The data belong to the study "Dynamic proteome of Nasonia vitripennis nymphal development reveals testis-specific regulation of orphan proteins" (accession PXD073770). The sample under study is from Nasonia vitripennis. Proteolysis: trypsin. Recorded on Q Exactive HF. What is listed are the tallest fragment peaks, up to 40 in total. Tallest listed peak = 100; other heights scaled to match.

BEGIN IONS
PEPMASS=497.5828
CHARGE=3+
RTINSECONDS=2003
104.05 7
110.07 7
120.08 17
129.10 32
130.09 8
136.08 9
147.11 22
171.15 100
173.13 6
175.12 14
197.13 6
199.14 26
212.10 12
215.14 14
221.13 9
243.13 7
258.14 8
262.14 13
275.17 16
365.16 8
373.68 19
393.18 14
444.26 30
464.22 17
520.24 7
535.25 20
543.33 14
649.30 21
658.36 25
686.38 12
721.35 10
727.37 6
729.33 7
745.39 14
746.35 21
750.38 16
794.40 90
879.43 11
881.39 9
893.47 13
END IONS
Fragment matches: 104.05 (immonium M) | 129.10 (y(1)-H2O) | 130.09 (y(1)-NH3) | 147.11 (y(1)) | 262.14 (y(2)) | 365.16 (y(7)-NH3^2) | 373.68 (y(7)^2) | 393.18 (y(3)) | 444.26 (b(4)) | 464.22 (y(4)) | 535.25 (y(5)) | 543.33 (b(5)) | 649.30 (y(6)) | 658.36 (b(6)) | 727.37 (b(7)-H2O) | 729.33 (y(7)-NH3) | 745.39 (b(7)) | 746.35 (y(7))
Top hit: KAMLVDSPNAAMDK
Confidence in the match: 99%
Lower-ranked matches: none
Molecular formula: C62H107N17O21S2
Calculated monoisotopic mass: 1489.7269 Da
Precursor error: -0.2 ppm
Bond coverage: 10 of 13
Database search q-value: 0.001
Species: Nasonia vitripennis
Precursor neutral mass: 1489.727 Da
Stretches of unproven order: K1-L4